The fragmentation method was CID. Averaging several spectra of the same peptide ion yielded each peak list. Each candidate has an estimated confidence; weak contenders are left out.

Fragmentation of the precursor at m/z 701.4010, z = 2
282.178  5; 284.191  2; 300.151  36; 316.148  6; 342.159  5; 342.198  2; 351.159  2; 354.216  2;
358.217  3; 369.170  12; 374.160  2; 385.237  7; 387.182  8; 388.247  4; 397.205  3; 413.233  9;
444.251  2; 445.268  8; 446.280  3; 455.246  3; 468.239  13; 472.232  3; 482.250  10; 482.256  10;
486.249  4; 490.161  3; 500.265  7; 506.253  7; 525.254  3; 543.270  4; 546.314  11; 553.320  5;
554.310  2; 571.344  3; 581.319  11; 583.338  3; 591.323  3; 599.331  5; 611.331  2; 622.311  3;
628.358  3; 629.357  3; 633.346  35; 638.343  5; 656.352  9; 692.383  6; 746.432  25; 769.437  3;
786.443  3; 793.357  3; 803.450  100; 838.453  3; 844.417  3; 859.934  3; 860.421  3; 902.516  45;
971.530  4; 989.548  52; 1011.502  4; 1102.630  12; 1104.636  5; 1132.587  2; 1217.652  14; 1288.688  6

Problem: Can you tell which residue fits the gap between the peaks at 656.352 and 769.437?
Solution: The spacing comes out at 113.085. That corresponds to leucine or isoleucine (L/I), residue mass 113.084.

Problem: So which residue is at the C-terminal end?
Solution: Lysine (K).

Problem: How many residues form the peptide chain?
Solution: Residues: 14.

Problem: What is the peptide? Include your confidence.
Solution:
1. IADLSVGLSTGQIK	0.99

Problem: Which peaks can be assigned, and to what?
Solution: 388.247 y3, 445.268 y4, 546.314 y5, 633.346 y6, 746.432 y7, 803.450 y8, 902.516 y9, 989.548 y10, 1102.630 y11, 1217.652 y12, 1288.688 y13, 300.151 b3, 413.233 b4, 500.265 b5, 599.331 b6, 656.352 b7, 769.437 b8, 971.530 y10-H2O, 482.256 b5-H2O, 581.319 b6-H2O, 638.343 b7-H2O, 838.453 b9-H2O, 385.237 a4, 571.344 a6, 628.358 a7, 692.383 precursor-H2O++, 316.148 int DLS, 374.160 int STGQ, 387.182 int ADLS

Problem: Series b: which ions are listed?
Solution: b3, b4, b5, b6, b7 and b8.

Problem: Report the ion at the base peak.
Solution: mz=803.450; ion=y8; description=the last 8 residues (GLSTGQIK), charge 1+

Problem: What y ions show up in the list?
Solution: y3, y4, y5, y6, y7, y8, y9, y10, y11, y12 and y13.

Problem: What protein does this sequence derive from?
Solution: Enolase 1 (ENO1, P26301), residues 392 to 405.